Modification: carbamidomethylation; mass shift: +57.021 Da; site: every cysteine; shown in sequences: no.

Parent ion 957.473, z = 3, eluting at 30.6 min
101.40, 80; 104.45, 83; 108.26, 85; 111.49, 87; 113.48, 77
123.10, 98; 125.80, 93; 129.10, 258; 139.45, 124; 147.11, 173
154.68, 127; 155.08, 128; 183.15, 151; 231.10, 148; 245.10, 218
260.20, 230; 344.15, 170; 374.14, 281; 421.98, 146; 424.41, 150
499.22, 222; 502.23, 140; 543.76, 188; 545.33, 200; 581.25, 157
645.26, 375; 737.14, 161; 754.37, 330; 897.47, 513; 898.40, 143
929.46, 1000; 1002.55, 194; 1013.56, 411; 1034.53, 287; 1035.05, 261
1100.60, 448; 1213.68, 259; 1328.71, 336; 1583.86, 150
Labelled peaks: y1 147.11; y2 260.20; y5 545.33; y9 1013.56; y10 1100.60; y11 1213.68; y12 1328.71; y17^2+ 929.46; y19^2+ 1034.53; y1-H2O 129.10; y17-CH4SO^2+ 897.47; b2-H2O 155.08; b6-H2O 499.22; int. TE 231.10; int. PM(+15.99) 245.10; int. PM(+15.99)E 374.14; int. PM(+15.99)EGVD 645.26
Call: ATESGAQSAPLPM(+15.99)EGVDISPKQDEGVLK [probable, 90%]
Backbone bonds with an ion: 9 of 27
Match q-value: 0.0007
Protein match: Peptidyl-prolyl cis-trans isomerase FKBP4 (FKBP4, Q02790)
Location: 8-35
Taxon: Homo sapiens
Precursor neutral mass: 2869.397 Da
Order not fixed by the main ion series: A1-A9, P10-L11, P12-V16, P20-D23, E24-V26

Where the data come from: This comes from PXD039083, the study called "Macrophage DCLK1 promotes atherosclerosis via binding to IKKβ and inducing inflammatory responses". The sample was prepared from Homo sapiens. Recorded for this sample: strain: HEK293T; material: cell lysate immunoprecipitate; genotype: Flag-DCLK1 overexpression; extract: co-immunoprecipitation. Proteolysis was carried out with trypsin. Mass spectrometer: Q Exactive Plus. Fragmentation method: HCD.